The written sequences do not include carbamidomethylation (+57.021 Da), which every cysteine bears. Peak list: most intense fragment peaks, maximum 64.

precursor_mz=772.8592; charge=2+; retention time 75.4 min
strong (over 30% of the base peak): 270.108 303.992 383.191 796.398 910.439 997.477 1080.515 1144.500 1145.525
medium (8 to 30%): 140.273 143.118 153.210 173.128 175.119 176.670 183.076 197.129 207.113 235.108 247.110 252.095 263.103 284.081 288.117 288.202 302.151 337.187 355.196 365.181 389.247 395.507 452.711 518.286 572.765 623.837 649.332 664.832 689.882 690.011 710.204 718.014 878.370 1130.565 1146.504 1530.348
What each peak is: 175.119 = y1, 183.076 = b2-H2O, 270.108 = b3-H2O, 288.117 = b3, 288.202 = y2, 383.191 = b4-H2O, 389.247 = y3, 518.286 = y4, 572.765 = y9++, 649.332 = y5, 796.398 = y6, 878.370 = b8-H2O, 910.439 = y7, 997.477 = y8, 1080.515 = y9-CH4SO, 1144.500 = y9
Proposed peptides:
- EASIM[+15.9949]SNFMETLR [0.99]
Modifications: oxidation on M5
Elemental formula: C64H105N17O23S2
Calculated monoisotopic mass: 1543.7011 Da
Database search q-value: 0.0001
Protein's organism: Danio rerio
Residues whose order the peaks leave open: E1-S3

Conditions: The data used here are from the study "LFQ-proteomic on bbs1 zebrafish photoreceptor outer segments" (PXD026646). The biological source of the sample is Danio rerio. Proteins were cut into peptides with trypsin. Mass spectrometer Q Exactive HF, fragmentation HCD.